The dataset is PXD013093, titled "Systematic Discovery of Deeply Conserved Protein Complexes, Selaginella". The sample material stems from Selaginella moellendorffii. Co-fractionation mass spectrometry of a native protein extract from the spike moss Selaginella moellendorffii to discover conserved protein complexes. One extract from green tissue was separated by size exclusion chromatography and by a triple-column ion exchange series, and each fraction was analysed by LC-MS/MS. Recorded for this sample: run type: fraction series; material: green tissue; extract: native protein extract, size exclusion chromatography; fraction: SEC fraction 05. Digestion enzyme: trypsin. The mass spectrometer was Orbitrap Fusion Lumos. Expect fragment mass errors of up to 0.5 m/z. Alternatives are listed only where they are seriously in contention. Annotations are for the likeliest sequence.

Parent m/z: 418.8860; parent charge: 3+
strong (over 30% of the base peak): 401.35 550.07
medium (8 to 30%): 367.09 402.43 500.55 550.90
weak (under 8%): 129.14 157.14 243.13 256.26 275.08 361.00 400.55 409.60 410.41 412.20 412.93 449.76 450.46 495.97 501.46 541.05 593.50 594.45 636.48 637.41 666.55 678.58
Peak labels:
  449.76 y8++
  500.55 y9++
  550.07 y10++
  367.09 y10+++
Ranked matches:
  GVVTDVIHDSGR - 0.90
Elemental formula: C52H87N17O19
Theoretical neutral mass: 1253.6364 Da
Matched intensity: 55%
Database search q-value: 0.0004
Protein: Uncharacterized protein (SELMODRAFT_154469, D8RF89)
Protein positions: 43-54
Measured neutral mass: 1253.636 Da
Residues whose order the peaks leave open: G1-V2, D5-R12